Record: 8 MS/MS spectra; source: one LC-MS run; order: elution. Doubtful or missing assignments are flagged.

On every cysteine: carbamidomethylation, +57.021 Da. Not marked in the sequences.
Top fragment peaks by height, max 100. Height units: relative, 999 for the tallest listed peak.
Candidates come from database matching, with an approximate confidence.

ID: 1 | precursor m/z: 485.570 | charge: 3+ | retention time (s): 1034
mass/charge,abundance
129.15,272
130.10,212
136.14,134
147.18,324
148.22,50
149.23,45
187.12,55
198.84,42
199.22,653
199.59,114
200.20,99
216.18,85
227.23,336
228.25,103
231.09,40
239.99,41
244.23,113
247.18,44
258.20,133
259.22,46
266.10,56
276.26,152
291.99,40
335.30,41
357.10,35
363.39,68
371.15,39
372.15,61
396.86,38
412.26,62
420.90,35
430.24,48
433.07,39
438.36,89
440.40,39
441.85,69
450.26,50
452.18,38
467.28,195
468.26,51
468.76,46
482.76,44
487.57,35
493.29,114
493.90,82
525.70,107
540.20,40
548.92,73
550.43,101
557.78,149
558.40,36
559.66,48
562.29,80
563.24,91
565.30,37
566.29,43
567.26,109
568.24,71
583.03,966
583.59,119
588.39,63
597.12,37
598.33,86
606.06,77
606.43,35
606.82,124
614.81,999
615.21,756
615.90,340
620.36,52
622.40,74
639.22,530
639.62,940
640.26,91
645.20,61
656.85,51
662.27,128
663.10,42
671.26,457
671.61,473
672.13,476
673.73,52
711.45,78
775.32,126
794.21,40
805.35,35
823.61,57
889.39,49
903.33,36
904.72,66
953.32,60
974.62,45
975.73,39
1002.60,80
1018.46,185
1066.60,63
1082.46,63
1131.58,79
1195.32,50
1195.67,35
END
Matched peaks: 371.15 = y3-H2O, 450.26 = b4-H2O, 563.24 = b5-H2O or y9^2, 598.33 = y10^2 or b10^2, 662.27 = b11^2 or y11^2, 1066.60 = b9
Putative IDs:
  MQAHIQDLEEQL 30%

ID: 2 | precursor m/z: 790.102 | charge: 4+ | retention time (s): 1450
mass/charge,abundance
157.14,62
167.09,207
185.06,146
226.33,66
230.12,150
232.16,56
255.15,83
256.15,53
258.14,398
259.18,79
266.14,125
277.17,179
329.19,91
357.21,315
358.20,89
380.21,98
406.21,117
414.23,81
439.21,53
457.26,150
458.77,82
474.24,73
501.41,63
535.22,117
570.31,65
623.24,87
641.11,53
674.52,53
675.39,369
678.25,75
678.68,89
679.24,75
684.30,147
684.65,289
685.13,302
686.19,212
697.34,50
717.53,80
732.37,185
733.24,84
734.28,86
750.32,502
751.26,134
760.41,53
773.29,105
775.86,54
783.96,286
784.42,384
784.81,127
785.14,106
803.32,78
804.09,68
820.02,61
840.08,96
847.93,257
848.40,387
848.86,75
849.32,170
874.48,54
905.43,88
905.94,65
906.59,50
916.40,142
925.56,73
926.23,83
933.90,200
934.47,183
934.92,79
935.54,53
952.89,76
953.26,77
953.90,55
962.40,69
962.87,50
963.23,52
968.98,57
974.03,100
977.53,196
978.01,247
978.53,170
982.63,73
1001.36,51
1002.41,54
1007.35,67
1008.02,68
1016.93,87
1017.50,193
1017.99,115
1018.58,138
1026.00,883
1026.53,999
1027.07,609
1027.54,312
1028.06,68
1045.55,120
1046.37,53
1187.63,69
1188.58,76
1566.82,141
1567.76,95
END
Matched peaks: 258.14 = y2-H2O, 277.17 = b2, 406.21 = b3, 535.22 = b4, 623.24 = y18^3, 684.65 = y20^3, 717.53 = y6 or y21^3, 732.37 = b7-H2O, 733.24 = b7-H2O M+1, 750.32 = b7, 751.26 = b7 M+1, 784.42 = y14^2, 820.02 = y15^2, 848.40 = y16^2, 905.43 = y17^2, 933.90 = y18^2, 977.53 = y19^2, 1002.41 = y8, 1007.35 = b9, 1026.00 = y20^2, 1188.58 = y10
Putative IDs:
  M[+15.9949]EEESGAPCVPSGNGAPGPKGEERPTQN[+0.9840]EK at M+1 65%
  M[+15.9949]EEESGAPCVPSGNGAPGPKGEERPTQ[+0.9840]NEK at M+1 20%
Protein match: Heterogeneous nuclear ribonucleoprotein M (Hnrnpm, Q9D0E1)
Protein positions: 18-47

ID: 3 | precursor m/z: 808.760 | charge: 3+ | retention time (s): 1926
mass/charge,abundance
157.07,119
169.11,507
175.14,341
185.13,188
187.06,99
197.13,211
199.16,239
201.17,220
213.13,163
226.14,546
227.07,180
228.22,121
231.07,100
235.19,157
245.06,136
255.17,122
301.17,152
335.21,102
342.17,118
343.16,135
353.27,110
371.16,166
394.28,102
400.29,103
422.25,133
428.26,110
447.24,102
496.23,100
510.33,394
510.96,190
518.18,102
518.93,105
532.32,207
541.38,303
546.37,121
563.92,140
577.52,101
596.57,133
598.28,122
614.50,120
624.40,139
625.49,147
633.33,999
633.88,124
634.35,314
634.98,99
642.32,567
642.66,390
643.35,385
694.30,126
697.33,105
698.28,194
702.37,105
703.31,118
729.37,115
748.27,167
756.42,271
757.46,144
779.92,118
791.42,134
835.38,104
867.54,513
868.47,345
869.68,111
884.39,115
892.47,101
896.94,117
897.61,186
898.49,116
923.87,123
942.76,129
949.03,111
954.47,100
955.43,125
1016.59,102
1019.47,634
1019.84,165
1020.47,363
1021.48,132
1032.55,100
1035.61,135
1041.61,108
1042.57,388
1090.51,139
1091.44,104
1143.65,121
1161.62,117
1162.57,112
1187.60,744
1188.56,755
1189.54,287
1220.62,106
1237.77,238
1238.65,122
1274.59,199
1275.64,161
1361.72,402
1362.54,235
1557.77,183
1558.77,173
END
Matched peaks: 175.14 = y1, 335.21 = y2, 400.29 = a4, 428.26 = b4, 510.33 = y9^2, 532.32 = b10^2, 541.38 = b5, 624.40 = b6-H2O, 633.33 = y5, 642.32 = b6, 748.27 = y6, 835.38 = y7, 867.54 = b8, 868.47 = b8 M+1, 942.76 = y18^2, 1019.47 = y9, 1090.51 = y10, 1091.44 = y10 M+1, 1187.60 = y11, 1237.77 = b12, 1238.65 = b12 M+1, 1274.59 = y12, 1275.64 = y12 M+1, 1361.72 = y13, 1362.54 = y13 M+1, 1557.77 = y15, 1558.77 = y15 M+1
Putative IDs:
  RASILTPKPVSSPAPSSN[+0.9840]GQLCR 95%
Molecular formula: C102H174N32O34S
Intensity explained: 39%
Protein match: Zinc finger CCCH domain-containing protein 14 (Zc3h14, Q8BJ05)
Protein positions: 660-682

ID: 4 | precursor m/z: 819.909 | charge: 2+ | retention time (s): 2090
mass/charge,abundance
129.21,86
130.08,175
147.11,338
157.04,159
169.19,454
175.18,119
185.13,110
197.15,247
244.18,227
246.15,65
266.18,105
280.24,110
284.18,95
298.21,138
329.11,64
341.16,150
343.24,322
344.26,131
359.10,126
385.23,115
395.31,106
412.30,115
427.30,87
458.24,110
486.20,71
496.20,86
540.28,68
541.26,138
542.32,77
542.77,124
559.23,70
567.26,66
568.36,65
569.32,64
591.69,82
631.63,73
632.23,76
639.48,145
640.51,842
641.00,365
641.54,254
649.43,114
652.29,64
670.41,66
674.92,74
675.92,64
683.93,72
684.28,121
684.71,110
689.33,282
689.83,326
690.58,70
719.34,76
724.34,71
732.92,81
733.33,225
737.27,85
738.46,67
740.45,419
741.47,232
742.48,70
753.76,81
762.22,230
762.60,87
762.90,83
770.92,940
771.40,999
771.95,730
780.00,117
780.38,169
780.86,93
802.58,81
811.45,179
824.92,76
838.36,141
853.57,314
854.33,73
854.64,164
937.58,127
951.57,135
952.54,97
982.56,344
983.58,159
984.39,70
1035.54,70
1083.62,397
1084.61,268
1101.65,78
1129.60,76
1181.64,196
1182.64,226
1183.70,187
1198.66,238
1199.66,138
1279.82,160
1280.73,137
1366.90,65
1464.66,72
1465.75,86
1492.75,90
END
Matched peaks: none
Putative IDs: no peptide assigned

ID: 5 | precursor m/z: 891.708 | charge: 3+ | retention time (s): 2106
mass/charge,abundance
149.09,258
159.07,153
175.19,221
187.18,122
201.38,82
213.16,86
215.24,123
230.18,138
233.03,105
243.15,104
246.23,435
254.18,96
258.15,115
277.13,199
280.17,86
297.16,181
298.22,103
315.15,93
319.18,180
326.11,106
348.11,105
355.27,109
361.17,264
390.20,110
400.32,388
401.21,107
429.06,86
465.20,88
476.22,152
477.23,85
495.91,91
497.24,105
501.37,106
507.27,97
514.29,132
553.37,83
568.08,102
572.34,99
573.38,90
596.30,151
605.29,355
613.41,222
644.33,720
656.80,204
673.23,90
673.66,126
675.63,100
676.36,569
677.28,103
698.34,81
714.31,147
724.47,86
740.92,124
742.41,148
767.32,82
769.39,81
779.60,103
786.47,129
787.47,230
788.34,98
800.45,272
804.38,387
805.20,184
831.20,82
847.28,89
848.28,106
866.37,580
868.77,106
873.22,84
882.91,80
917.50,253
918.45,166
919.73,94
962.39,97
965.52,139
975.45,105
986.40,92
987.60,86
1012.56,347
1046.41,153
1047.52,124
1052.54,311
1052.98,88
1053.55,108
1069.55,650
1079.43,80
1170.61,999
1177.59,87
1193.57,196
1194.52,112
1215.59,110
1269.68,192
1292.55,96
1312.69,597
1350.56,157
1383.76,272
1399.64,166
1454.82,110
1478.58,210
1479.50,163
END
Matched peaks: 159.07 = b2, 175.19 = y1, 230.18 = b3, 246.23 = y2, 361.17 = y3, 476.22 = y4, 605.29 = y5, 676.36 = y6, 677.28 = y6 M+1, 804.38 = y7, 805.20 = y7 M+1, 917.50 = y8, 918.45 = y8 M+1, 975.45 = b10, 1046.41 = y9, 1047.52 = y9 M+1, 1177.59 = b12, 1193.57 = y10, 1194.52 = y10 M+1, 1292.55 = b13, 1478.58 = b15, 1479.50 = b15 M+1
Putative IDs:
  TGASQGRDSDSDDGEFEIQAEDDAR at M+2 99%
Molecular formula: C104H159N33O50
Intensity explained: 26%
Protein match: ATP-dependent RNA helicase DDX54 (Ddx54, Q8K4L0)
Protein positions: 30-54

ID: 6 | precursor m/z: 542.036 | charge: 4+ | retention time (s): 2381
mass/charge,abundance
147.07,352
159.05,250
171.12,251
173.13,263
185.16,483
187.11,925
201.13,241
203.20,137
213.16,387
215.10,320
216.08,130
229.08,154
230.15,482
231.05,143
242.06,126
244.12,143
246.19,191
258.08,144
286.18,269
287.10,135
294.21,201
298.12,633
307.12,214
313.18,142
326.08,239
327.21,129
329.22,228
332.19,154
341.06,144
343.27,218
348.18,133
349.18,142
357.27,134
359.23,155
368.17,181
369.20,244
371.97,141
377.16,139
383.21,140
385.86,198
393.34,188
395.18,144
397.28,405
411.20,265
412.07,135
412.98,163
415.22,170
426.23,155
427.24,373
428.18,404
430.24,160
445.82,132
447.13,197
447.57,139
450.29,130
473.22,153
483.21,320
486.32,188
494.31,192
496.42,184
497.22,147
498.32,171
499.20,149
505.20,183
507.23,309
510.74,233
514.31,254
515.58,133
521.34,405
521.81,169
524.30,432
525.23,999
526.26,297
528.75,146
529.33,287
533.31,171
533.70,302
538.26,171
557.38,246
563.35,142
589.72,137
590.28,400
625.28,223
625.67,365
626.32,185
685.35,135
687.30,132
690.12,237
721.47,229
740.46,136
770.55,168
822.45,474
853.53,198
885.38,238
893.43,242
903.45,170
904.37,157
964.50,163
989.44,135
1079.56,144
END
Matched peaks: 147.07 = y1, 242.06 = b2, 286.18 = b5^2, 294.21 = y2, 329.22 = b3, 557.38 = b10^2, 590.28 = y10^2, 625.67 = y11^2, 964.50 = y8
Putative IDs:
  IKSLEDDLAQSQNLVSEFK at M+1 80%
  VTPEEFASQITLMDIPVFK 5%
More than one sequence is compatible with the scan.

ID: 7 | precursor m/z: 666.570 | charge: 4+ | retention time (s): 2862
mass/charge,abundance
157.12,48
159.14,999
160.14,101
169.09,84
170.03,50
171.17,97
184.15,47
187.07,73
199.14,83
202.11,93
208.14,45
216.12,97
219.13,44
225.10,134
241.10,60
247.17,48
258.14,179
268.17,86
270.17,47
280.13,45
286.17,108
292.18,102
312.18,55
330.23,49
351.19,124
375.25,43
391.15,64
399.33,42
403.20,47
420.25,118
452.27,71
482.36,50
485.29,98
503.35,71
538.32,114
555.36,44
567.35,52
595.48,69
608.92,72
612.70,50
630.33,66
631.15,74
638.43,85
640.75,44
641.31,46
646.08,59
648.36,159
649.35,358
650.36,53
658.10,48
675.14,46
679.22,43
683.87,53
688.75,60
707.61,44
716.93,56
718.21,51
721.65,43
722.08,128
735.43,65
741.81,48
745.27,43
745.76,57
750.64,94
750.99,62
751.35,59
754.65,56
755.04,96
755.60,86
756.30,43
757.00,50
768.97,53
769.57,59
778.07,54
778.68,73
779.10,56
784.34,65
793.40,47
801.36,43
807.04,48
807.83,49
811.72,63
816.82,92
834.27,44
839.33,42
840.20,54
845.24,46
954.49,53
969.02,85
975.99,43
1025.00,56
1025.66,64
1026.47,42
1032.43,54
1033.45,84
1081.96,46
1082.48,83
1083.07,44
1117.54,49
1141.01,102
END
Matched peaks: 157.12 = a2, 485.29 = b10^2, 649.35 = b13^2, 839.33 = y8, 1025.00 = y20^2, 1033.45 = y10-H2O, 1082.48 = b21-H2O^2
Putative IDs:
  SPGMLEPLGSARTPMSVLQQTGGSMM 55%

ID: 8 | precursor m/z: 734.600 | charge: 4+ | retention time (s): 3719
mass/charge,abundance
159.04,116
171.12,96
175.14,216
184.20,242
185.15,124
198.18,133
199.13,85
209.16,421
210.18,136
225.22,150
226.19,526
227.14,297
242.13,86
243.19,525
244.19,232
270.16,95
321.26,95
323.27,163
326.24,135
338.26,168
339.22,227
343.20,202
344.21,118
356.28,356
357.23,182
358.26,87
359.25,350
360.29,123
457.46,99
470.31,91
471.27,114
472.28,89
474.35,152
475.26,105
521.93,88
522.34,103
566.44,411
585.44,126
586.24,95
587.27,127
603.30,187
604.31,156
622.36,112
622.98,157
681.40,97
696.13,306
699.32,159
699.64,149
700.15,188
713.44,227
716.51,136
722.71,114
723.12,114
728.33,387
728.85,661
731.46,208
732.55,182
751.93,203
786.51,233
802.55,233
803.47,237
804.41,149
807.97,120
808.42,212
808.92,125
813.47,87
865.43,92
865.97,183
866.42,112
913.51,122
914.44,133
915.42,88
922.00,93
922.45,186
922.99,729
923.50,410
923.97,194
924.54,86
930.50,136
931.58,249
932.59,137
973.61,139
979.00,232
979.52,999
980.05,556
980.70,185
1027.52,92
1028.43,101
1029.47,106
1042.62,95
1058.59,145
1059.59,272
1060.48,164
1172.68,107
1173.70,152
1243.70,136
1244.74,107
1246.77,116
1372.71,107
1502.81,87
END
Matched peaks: 175.14 = y1, 226.19 = y3^2, 270.16 = y2-H2O, 522.34 = b9^2, 728.85 = y17^3, 803.47 = b13^2, 813.47 = y6, 866.42 = y14^2, 914.44 = b8, 915.42 = b8 M+1, 931.58 = b16^2
Putative IDs:
  THTGEKPYECNQCGKAFLQPHYLR at M+1 60%

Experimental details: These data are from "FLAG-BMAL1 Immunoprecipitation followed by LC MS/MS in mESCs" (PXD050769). The biological material was derived from Mus musculus. The study maps the nuclear interactome of the circadian transcription factor BMAL1 in mouse embryonic stem cells. Anti-FLAG immunoprecipitations from nuclear extracts of FLAG-BMAL1 expressing cells are compared with control immunoprecipitations from parental JM8 cells, in duplicate. Digestion enzyme: trypsin. Instrument = LTQ Orbitrap; fragmentation = HCD. Low-resolution MS/MS; allow 0.5 m/z on fragment masses.